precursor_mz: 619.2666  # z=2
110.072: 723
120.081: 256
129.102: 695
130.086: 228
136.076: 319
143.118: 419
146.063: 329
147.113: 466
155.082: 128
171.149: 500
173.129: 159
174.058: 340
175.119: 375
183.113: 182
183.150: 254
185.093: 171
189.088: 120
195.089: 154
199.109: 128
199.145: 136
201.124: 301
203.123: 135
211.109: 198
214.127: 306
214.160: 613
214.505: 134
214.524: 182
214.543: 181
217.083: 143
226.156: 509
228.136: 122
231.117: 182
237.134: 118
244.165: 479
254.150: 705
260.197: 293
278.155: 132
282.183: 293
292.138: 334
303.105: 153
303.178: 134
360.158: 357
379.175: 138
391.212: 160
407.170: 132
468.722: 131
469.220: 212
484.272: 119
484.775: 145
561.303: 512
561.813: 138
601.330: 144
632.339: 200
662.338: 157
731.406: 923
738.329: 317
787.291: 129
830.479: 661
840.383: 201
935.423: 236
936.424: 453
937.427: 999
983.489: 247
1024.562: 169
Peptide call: (+42.01)-MESDATTSEPK - probable, 90%
Modifications: acetylation on the N-terminus | Formula: C49H80N12O23S | Monoisotopic mass: 1236.5180 Da | Error: +0.5 ppm | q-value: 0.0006 | Order taken from the database: S3-A5, T6-E9
Fragment ions: 129.10 (y1-18), 226.16 (y2-18), 244.17 (y2), 147.11 (y1), 174.06 (b1), 146.06 (a1), 935.42 (y9), 130.09 (y1-17), 662.34 (y6), 303.11 (b2)

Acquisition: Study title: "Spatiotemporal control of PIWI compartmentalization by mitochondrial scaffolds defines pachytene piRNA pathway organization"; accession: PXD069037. The sample derives from Mus musculus. Sample conditions: material: testis; genotype: wild type; time: adult; extract: immunoprecipitate. Digestion enzyme: trypsin. Tandem mass spectra were obtained on Q Exactive. Fragments with a clear isotope pattern were recalculated as singly charged ions.